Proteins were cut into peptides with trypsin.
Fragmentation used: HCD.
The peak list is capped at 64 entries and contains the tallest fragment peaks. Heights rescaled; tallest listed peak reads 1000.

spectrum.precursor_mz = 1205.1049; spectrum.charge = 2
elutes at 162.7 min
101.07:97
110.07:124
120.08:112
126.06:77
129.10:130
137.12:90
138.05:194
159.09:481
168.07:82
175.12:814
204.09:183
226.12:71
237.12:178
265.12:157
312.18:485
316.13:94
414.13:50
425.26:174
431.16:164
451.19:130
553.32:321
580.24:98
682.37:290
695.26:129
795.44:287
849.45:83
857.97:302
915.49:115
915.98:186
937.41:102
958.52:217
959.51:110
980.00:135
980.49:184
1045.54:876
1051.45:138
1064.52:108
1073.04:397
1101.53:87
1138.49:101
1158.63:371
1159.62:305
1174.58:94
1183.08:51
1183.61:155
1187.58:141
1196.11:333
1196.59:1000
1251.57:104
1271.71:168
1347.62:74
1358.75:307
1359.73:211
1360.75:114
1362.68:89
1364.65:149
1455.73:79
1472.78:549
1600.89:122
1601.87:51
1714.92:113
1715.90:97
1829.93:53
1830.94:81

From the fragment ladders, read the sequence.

The 2+ precursor at m/z 1205.1049 corresponds to a neutral mass of 2408.195 Da.

For the y series, read from the C-terminus and start from water plus a proton (19.018):
y1 175.12: +156.10 = R
y2 312.18: +137.06 = H
y3 425.26: +113.08 = L/I
y4 553.32: +128.06 = Q
y5 682.37: +129.05 = E
y6 795.44: +113.07 = L/I
y7 958.52: +163.08 = Y
y8 1045.54: +87.02 = S
y9 1158.63: +113.09 = L/I
y10 1271.71: +113.08 = L/I
y11 1358.75: +87.04 = S
y12 1472.78: +114.03 = N
y13 1600.89: +128.11 = K
y14 1714.92: +114.03 = N
y15 1829.93: +115.01 = D
The gap from the last y ion to the whole peptide (MH+) is 579.27, which corresponds to a gap that this step does not resolve

Start at 1.007 (a proton) and follow the b series from the N-terminus:
b2 265.12: +264.11 = a mass that would fit T + Y
b3 451.19: +186.07 = W
b4 580.24: +129.05 = E
b5 695.26: +115.02 = D
b7 937.41: +242.15 = a mass that would fit K + N
b8 1051.45: +114.04 = N
b9 1138.49: +87.04 = S
b10 1251.57: +113.08 = L/I
b11 1364.65: +113.08 = L/I

From these steps alone: <gap 264.11>WEDNKNSLLSYLEQLHR. Any L could be I.

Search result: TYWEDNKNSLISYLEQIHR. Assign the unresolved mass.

- TY: calculated 264.111, observed 264.11
The whole peptide comes to 2408.176 Da, against 2408.195 measured.

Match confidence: 99%
Ion assignments:
* 101.07 = immonium Q
* 110.07 = immonium H
* 159.09 = immonium W
* 175.12 = y1
* 237.12 = a2
* 265.12 = b2
* 312.18 = y2
* 316.13 = WE internal
* 425.26 = y3
* 431.16 = WED internal
* 451.19 = b3
* 553.32 = y4
* 580.24 = b4
* 682.37 = y5
* 695.26 = b5
* 795.44 = y6
* 849.45 = y14-NH3²⁺
* 857.97 = y14²⁺
* 915.49 = y15²⁺
* 915.98 = y15²⁺ M+1
* 937.41 = b7
* 958.52 = y7
* 980.00 = y16²⁺
* 1045.54 = y8
* 1051.45 = b8
* 1064.52 = y17-NH3²⁺
* 1073.04 = y17²⁺
* 1138.49 = b9
* 1158.63 = y9
* 1196.11 = precursor-H2O²⁺
* 1196.59 = precursor-NH3²⁺
* 1251.57 = b10
* 1271.71 = y10
* 1347.62 = b11-NH3
* 1358.75 = y11
* 1364.65 = b11
* 1455.73 = y12-NH3
* 1472.78 = y12
* 1600.89 = y13
* 1714.92 = y14
* 1829.93 = y15
* 1830.94 = y15 M+1